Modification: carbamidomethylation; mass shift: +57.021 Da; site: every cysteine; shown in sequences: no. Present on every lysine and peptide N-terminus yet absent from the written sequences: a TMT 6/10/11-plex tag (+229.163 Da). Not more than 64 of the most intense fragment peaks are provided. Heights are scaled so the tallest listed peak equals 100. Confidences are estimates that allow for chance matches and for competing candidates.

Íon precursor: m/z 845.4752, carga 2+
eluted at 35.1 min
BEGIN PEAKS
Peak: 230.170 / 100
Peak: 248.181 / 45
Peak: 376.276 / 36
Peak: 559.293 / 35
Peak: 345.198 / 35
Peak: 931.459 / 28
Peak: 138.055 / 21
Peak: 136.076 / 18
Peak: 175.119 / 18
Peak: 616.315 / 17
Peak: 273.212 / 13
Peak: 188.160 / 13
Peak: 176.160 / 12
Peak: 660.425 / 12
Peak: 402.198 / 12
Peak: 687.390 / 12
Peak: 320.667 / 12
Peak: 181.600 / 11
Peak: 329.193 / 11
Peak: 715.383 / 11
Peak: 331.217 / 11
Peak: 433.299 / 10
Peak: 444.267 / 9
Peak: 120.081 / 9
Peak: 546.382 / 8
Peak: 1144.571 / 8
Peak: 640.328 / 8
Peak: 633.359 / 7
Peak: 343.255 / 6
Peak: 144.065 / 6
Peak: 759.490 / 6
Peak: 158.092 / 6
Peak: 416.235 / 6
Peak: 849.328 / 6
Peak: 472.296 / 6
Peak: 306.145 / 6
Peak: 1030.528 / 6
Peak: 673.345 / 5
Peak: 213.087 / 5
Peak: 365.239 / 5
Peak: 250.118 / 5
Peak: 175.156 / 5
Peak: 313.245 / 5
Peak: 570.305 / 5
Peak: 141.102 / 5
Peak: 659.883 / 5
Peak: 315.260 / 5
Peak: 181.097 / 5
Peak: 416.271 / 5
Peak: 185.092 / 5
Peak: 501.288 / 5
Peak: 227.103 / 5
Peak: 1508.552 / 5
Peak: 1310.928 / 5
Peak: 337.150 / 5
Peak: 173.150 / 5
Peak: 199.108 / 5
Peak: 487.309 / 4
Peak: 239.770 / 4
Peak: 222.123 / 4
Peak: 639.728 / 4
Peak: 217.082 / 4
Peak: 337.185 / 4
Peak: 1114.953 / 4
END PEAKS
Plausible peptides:
- DVDGVTDVNLGK (very high)
Elemental formula: C67[13C]8H126N16[15N]2O25; Precursor mass error: +0.5 ppm; Bond coverage: 10 of 11; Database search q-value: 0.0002; Measured neutral mass: 1688.936 Da; Order not shown by the fragments: T6-D7
Marked peaks:
BEGIN PEAKS
Peak: 230.170 / 100 (tag ion)
Peak: 248.181 / 45 (none)
Peak: 376.276 / 36 (y1)
Peak: 559.293 / 35 (b3)
Peak: 345.198 / 35 (b1)
Peak: 931.459 / 28 (b7)
Peak: 138.055 / 21 (none)
Peak: 136.076 / 18 (none)
Peak: 175.119 / 18 (none)
Peak: 616.315 / 17 (b4)
Peak: 273.212 / 13 (none)
Peak: 188.160 / 13 (none)
Peak: 176.160 / 12 (none)
Peak: 660.425 / 12 (y4)
Peak: 402.198 / 12 (none)
Peak: 687.390 / 12 (a5)
Peak: 320.667 / 12 (none)
Peak: 181.600 / 11 (none)
Peak: 329.193 / 11 (none)
Peak: 715.383 / 11 (b5)
Peak: 331.217 / 11 (none)
Peak: 433.299 / 10 (y2)
Peak: 444.267 / 9 (b2)
Peak: 120.081 / 9 (none)
Peak: 546.382 / 8 (y3)
Peak: 1144.571 / 8 (b9)
Peak: 640.328 / 8 (none)
Peak: 633.359 / 7 (none)
Peak: 343.255 / 6 (none)
Peak: 144.065 / 6 (none)
Peak: 759.490 / 6 (y5)
Peak: 158.092 / 6 (none)
Peak: 416.235 / 6 (none)
Peak: 849.328 / 6 (none)
Peak: 472.296 / 6 (none)
Peak: 306.145 / 6 (none)
Peak: 1030.528 / 6 (b8)
Peak: 673.345 / 5 (none)
Peak: 213.087 / 5 (none)
Peak: 365.239 / 5 (none)
Peak: 250.118 / 5 (none)
Peak: 175.156 / 5 (none)
Peak: 313.245 / 5 (none)
Peak: 570.305 / 5 (none)
Peak: 141.102 / 5 (none)
Peak: 659.883 / 5 (none)
Peak: 315.260 / 5 (none)
Peak: 181.097 / 5 (none)
Peak: 416.271 / 5 (a2)
Peak: 185.092 / 5 (none)
Peak: 501.288 / 5 (none)
Peak: 227.103 / 5 (none)
Peak: 1508.552 / 5 (none)
Peak: 1310.928 / 5 (none)
Peak: 337.150 / 5 (none)
Peak: 173.150 / 5 (none)
Peak: 199.108 / 5 (none)
Peak: 487.309 / 4 (none)
Peak: 239.770 / 4 (none)
Peak: 222.123 / 4 (none)
Peak: 639.728 / 4 (none)
Peak: 217.082 / 4 (none)
Peak: 337.185 / 4 (none)
Peak: 1114.953 / 4 (none)
END PEAKS

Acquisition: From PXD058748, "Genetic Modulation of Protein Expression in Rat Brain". The sample is from Rattus norvegicus. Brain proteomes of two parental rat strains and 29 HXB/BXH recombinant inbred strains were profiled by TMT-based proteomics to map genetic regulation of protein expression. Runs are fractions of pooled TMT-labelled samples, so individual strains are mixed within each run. The protein sample was treated with trypsin for digestion. Fragmentation by HCD; spectra measured on Orbitrap Fusion.